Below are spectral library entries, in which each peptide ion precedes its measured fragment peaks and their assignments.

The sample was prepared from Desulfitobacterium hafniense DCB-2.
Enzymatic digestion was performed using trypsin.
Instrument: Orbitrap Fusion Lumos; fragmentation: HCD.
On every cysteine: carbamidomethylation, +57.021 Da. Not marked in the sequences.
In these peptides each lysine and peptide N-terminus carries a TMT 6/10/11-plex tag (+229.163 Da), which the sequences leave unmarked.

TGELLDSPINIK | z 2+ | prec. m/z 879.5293
110.072  22; 120.081  5; 136.076  12; 166.062  4; 167.082  6; 173.150  7
175.120  8; 178.250  53; 178.257  19; 185.093  6; 188.160  5; 207.125  12
228.134  5; 230.078  7; 230.171  100 intact tag; 230.179  7; 235.120  22; 253.094  6
273.212  5; 303.224  5 a(1); 315.261  10; 331.219  6 b(1); 331.255  7; 343.256  12
350.147  7; 376.278  51 y(1); 430.249  4; 444.304  12; 458.284  36; 487.311  5
489.289  9 a(3); 489.362  6 y(2); 505.321  23; 517.284  28 b(3); 564.312  5; 593.352  5
603.405  14 y(3); 619.410  5; 621.347  40; 630.371  14 b(4); 640.427  5; 664.346  5
675.428  9; 678.846  5; 686.560  5; 705.439  8; 706.440  9; 734.432  20
743.452  9 b(5); 776.475  6; 777.476  9; 805.469  23; 813.544  13 y(5); 834.500  9
858.480  41 b(6); 864.507  6; 874.491  16; 892.501  23; 900.575  21 y(6); 927.502  7 b(7)-H2O
945.512  19 b(7); 1015.607  8 y(7); 1155.645  5 b(9); 1269.692  9 b(10)
Match confidence: 0.99